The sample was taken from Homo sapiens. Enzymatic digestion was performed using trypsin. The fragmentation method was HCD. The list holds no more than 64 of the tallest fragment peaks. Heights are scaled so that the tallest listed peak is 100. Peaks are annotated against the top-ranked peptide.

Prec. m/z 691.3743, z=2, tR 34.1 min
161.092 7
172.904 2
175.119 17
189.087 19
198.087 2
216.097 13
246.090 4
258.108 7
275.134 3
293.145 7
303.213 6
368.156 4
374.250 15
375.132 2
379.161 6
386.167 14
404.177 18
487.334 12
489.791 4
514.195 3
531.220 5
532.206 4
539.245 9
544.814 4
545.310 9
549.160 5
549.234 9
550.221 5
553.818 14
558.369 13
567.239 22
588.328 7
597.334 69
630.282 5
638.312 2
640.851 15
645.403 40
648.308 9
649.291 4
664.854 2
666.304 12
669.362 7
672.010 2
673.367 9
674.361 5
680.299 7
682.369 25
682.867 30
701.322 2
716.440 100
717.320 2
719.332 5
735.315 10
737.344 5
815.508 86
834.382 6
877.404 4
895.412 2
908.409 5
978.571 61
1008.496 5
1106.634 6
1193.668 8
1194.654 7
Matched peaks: y1 (175.12), y2 (303.21), y3 (374.25), y4 (487.33), y5 (558.37), y6 (645.40), y7 (716.44), y8 (815.51), y9 (978.57), y9^2 (489.79), y10 (1106.63), y10^2 (553.82), y11 (1193.67), y11^2 (597.33), y12^2 (640.85), b2 (189.09), b4 (404.18), b5 (567.24), b6 (666.30), b7 (737.34), b9 (895.41), b10 (1008.50), y10-H2O^2 (544.81), y10-NH3^2 (545.31), y11-H2O^2 (588.33), b3-H2O (258.11), b4-H2O (386.17), b5-H2O (549.23), b7-H2O (719.33), b9-H2O (877.40), a2 (161.09), a5 (539.25), a6 (638.31), precursor-H2O^2 (682.37), precursor-NH3^2 (682.87), int. SQ-H2O (198.09), int. SQ (216.10), int. SQY (379.16)
Candidate sequences:
#1 TSSQYVASAIAKR (0.99)
Modifications: none; Elemental formula: C59H100N18O20; Error: -1.5 ppm; From protein: Protein cordon-bleu (COBL, O75128); Location: 863-875; Species: Homo sapiens